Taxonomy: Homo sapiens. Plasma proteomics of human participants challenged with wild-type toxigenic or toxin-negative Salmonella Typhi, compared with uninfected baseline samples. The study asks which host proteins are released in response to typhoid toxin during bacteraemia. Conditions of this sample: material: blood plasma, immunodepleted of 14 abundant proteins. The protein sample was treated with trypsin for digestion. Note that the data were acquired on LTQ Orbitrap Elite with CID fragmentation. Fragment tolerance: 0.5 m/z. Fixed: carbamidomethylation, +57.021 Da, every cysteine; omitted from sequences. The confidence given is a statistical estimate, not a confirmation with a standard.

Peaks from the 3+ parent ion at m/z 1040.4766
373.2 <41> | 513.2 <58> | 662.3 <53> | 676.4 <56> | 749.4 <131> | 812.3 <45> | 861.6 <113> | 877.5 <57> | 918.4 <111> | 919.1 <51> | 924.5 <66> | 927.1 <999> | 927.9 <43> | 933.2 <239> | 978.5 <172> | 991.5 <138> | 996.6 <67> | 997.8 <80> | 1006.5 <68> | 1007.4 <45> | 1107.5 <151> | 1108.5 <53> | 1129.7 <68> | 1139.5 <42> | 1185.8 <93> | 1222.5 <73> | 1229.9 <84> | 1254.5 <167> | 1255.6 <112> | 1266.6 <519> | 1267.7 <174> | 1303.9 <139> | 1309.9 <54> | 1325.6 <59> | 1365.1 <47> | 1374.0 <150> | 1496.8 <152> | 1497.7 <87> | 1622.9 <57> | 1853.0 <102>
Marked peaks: 373.2 (y3 +PTR), 662.3 (y5 +CE), 749.4 (y6 +S), 877.5 (y7 +Q), 978.5 (y8 +T), 1107.5 (y9 +E), 1254.5 (y10 +F), 1325.6 (y11 +A), 1496.8 (y13 +GN), 1853.0 (y16 +PCV), 927.1 (y16²⁺), 1129.7 (y20²⁺), 1222.5 (y22²⁺ +GQ), 1303.9 (y23²⁺ +Y), 676.4 (b6), 861.6 (b8 +GQ), 1266.6 (b12), 1622.9 (b15 +PCV), 812.3 (b15²⁺), 933.2 (b18²⁺ +GNA), 1185.8 (b22²⁺), 1374.0 (b25²⁺ +SCE), 997.8 (b19-H2O²⁺), 996.6 (a9), 1108.5 (y9 isotope), 1255.6 (y10 isotope), 1267.7 (b12 isotope), 1497.7 (y13 isotope)
ID: RSVAVYGQYGGQPCVGNAFETQSCEPTR as its M+1 isotope
Confidence in the match: likely, 70%
Other candidates: RSVAVYGQYGGQPCVGN(deam)AFETQSCEPTR - long shot, 10%; RSVAVYGQYGGQ(deam)PCVGNAFETQSCEPTR - long shot, 10%
From protein: Complement component C7 (C7, P10643)
Protein's organism: Homo sapiens